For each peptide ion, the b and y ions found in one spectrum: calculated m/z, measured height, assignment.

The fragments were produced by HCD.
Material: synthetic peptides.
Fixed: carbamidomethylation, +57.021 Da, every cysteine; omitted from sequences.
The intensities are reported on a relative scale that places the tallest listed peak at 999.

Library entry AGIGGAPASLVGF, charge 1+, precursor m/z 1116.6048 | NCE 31
166.086 20 y1
299.171 90 b4
322.176 70 y3
356.193 150 b5
427.230 529 b6
435.260 60 y4
522.292 40 y5
524.283 120 b7
595.320 210 b8
682.352 270 b9
690.382 999 y7
761.419 60 y8
795.436 310 b10
894.504 180 b11
951.526 40 b12

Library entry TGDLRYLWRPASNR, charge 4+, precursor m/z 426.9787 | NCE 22
159.076 30 b2
274.103 20 b3
440.242 10 y10+++
443.736 40 y7++
477.937 290 y11+++
500.278 10 y8++
516.279 320 y12+++
535.287 999 y13+++
544.284 20 y5
581.809 10 y9++

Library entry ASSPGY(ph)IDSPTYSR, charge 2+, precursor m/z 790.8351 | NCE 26
175.119 10 y1
262.151 20 y2
623.315 70 y5
643.212 20 b6
668.284 999 y11++
710.347 70 y6
711.800 310 y12++
755.317 10 y13++
825.374 70 y7
938.458 80 y8
1181.487 30 y9
1238.509 40 y10
1335.562 40 y11

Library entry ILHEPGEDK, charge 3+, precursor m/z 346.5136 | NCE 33
147.113 370 y1
262.140 749 y2
273.132 70 y5++
364.234 290 b3
391.182 90 y3
406.183 470 y7++
448.204 410 y4
462.725 50 y8++
493.277 60 b4
545.257 999 y5
674.299 220 y6

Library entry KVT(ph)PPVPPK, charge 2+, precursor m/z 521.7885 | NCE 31
147.113 160 y1
228.171 110 b2
244.166 400 y2
341.218 999 y3
409.185 160 b3
537.340 20 y5
634.392 569 y6
702.359 519 b6
799.411 20 b7
815.406 30 y7
914.475 40 y8

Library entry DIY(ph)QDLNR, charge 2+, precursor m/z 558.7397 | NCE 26
175.119 70 y1
229.118 230 b2
289.162 110 y2
402.246 110 y3
444.684 30 y6++
472.148 150 b3
501.226 90 y7++
517.273 220 y4
600.207 30 b4
645.331 280 y5
715.233 30 b5
888.361 999 y6

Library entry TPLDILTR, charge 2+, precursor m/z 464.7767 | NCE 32
175.119 80 y1
199.108 170 b2
276.167 70 y2
312.192 50 b3
389.251 180 y3
414.253 679 y7++
427.219 60 b4
502.335 430 y4
540.303 10 b5
617.362 999 y5
730.446 769 y6
827.499 150 y7

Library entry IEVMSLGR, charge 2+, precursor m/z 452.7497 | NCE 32
175.119 110 y1
232.140 40 y2
243.134 609 b2
282.152 10 y5++
342.202 60 b3
345.224 50 y3
432.257 290 y4
563.297 490 y5
662.365 999 y6
791.408 390 y7

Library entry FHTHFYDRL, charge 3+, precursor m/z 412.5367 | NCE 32
132.102 40 y1
262.124 60 b4++
285.135 460 b2
288.203 390 y2
357.184 30 y5++
386.182 190 b3
403.230 360 y3
425.714 200 y6++
476.238 110 y7++
523.241 110 b4
544.767 80 y8++
566.293 999 y4
713.362 829 y5
850.421 280 y6
951.468 130 y7

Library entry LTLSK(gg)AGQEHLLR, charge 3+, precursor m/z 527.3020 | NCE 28
175.119 70 y1
215.139 370 b2
269.677 30 y4++
288.203 60 y2
334.198 10 y5++
401.287 60 y3
415.255 10 b4
426.738 90 y7++
462.257 200 y8++
538.346 80 y4
583.325 290 y9++
626.841 929 y10++
667.389 50 y5
683.383 999 y11++
733.907 440 y12++
795.447 10 y6
852.469 100 y7
923.506 120 y8

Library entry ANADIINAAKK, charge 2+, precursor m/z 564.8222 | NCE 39
147.113 100 y1
186.087 999 b2
257.124 220 b3
275.208 210 y2
346.245 150 y3
372.151 170 b4
379.250 10 y7++
417.282 160 y4
436.764 20 y8++
472.282 20 y9++
485.235 80 b5
529.304 10 y10++
531.325 330 y5
598.320 70 b6
644.409 509 y6
757.493 250 y7
872.520 280 y8
943.557 230 y9
1057.600 10 y10

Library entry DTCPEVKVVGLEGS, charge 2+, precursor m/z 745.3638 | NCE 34
106.050 976 y1
163.071 659 y2
217.082 545 b2
292.114 454 y3
377.113 999 b3
405.198 45 y4
462.219 91 y5
474.165 91 b4
543.268 91 b10++
557.311 114 y11++
561.288 182 y6
603.208 340 b5
637.326 91 y12++
702.276 431 b6
788.451 386 y8
830.371 91 b7
887.520 227 y9
929.440 500 b8
1028.508 250 b9
1085.530 340 b10
1113.615 885 y11
1198.614 91 b11

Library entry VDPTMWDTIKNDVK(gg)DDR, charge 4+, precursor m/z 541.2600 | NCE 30
175.119 200 y1
215.103 599 b2
290.146 440 y2
324.159 140 y4++
373.693 130 y5++
405.173 350 y3
413.203 20 b4
439.897 30 y10+++
488.228 190 y7++
552.276 270 y8++
583.946 50 y13+++
608.818 130 y9++
617.628 20 y14+++
647.311 400 y4
649.979 999 y15+++
651.313 80 b11++
659.341 280 y10++
708.827 50 b12++
716.855 480 y11++
746.379 100 y5
809.895 899 y12++
861.406 120 y6
875.415 559 y13++
925.939 559 y14++
975.449 290 y7
1103.544 140 y8